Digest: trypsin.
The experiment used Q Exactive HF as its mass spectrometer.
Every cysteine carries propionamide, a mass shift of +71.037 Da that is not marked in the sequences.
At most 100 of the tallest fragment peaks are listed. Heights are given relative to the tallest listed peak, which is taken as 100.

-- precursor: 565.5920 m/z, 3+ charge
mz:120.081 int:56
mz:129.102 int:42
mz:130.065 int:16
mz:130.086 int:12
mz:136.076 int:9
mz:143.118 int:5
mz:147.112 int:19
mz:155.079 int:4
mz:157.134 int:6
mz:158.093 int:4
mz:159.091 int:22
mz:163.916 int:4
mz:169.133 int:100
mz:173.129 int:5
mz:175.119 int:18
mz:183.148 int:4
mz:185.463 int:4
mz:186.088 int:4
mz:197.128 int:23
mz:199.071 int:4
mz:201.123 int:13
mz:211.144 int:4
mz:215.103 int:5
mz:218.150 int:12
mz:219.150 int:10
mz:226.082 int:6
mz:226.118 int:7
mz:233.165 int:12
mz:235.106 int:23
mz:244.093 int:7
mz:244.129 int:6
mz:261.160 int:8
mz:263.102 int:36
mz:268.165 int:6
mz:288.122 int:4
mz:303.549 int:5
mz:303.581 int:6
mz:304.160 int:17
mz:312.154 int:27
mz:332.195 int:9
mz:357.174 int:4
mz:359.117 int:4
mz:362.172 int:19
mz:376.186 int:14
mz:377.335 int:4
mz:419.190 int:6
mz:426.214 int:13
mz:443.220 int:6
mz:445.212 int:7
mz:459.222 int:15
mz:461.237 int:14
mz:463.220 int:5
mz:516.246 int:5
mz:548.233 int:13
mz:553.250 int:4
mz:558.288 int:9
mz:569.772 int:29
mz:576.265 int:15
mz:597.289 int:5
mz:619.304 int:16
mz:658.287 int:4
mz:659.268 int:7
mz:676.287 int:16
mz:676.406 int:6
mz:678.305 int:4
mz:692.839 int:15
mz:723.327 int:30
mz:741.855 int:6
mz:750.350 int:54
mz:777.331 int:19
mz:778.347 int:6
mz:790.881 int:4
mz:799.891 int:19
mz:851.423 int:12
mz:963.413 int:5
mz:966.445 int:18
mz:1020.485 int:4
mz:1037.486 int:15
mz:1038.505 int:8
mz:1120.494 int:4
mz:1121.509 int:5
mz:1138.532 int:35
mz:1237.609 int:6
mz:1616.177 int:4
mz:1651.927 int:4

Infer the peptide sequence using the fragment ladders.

The precursor appears at m/z 565.5920 with charge 3+; its neutral mass is 1693.754 Da.

y series, read from the C-terminus, beginning at water plus a proton (19.018):
y1 175.119: +156.101 = R
y2 304.160: +129.041 = E
y3 419.190: +115.030 = D
y4 548.233: +129.043 = E
y5 676.287: +128.054 = Q
y6 777.331: +101.044 = T
y7 963.413: +186.082 = W
From the last y ion to the intact peptide (MH+): 731.35 = a gap (residues unknown)

b series from the N-terminal end, starting value H+ (1.007):
b2 261.160: +260.153 = a gap that fits F + L/I (order open)
b3 376.186: +115.026 = D

Between the cleavages of b 376.186 and y 963.413, by the precursor mass: 356.17 = a gap (residues unknown)

Putting the steps together: <260.153>D<356.17>WTQEDER. This is not a full sequence.

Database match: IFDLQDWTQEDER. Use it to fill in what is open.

260.153 = IF (calculated 260.152)
356.17 = LQD (calculated 356.170)
Whole peptide: calculated 1693.758 Da, measured 1693.754.

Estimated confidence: 99%
Annotated peaks:
120.081: immonium F
158.093: y1-NH3
159.091: immonium W
175.119: y1
233.165: a2
261.160: b2
304.160: y2
357.174: int. DLQ
376.186: b3
419.190: y3
548.233: y4
658.287: y5-H2O
659.268: y5-NH3
676.287: y5
777.331: y6
963.413: y7